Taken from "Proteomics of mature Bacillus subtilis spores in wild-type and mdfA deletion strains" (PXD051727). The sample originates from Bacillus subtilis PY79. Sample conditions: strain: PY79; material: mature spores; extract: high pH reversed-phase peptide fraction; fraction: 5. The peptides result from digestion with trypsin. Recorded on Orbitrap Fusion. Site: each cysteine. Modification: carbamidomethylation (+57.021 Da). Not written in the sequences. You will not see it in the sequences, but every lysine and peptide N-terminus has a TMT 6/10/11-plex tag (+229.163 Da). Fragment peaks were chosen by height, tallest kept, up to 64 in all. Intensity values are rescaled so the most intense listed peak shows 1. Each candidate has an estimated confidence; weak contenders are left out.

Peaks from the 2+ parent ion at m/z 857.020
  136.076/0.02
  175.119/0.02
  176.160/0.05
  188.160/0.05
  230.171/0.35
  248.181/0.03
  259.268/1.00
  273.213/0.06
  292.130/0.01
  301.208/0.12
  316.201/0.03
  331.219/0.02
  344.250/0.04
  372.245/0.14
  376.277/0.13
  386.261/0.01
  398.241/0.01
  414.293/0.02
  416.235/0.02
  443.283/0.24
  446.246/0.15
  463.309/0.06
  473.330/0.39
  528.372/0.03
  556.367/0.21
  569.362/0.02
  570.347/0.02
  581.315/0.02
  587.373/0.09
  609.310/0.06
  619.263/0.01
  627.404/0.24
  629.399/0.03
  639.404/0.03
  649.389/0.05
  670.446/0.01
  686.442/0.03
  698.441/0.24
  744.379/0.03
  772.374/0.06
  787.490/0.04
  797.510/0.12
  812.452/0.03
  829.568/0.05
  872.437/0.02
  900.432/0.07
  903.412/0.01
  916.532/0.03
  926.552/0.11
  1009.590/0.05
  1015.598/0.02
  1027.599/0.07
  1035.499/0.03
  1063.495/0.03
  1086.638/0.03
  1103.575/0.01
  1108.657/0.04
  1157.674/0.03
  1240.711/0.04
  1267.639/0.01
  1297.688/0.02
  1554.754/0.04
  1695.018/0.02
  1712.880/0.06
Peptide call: AAALAAVETVNPK
Confidence: almost certain
Formula: C71[13C]8H135N17[15N]2O22
Theoretical neutral mass: 1712.0238 Da
Share of listed intensity explained: 57%
Stretches of unproven order: none
Labelled peaks:
376.277,y1
473.330,y2
587.373,y3
686.442,y4
787.490,y5
916.532,y6
1015.598,y7
1086.638,y8
1157.674,y9
301.208,b1
372.245,b2
443.283,b3
556.367,b4
627.404,b5
698.441,b6
797.510,b7
926.552,b8
1027.599,b9
1240.711,b11
569.362,y3-H2O
570.347,y3-NH3
1009.590,b9-H2O
1108.657,b10-H2O
273.213,a1
344.250,a2
528.372,a4
670.446,a6
230.171,intact tag
Likely co-fragmented peptide: TDYYQYWSK, 2+, precursor 856.44. Ions: b2 446.246, y2 463.309, b3 609.310, y3 649.389, b4 772.374, y4 812.452, b5 900.432, b6 1063.495, y6 1103.575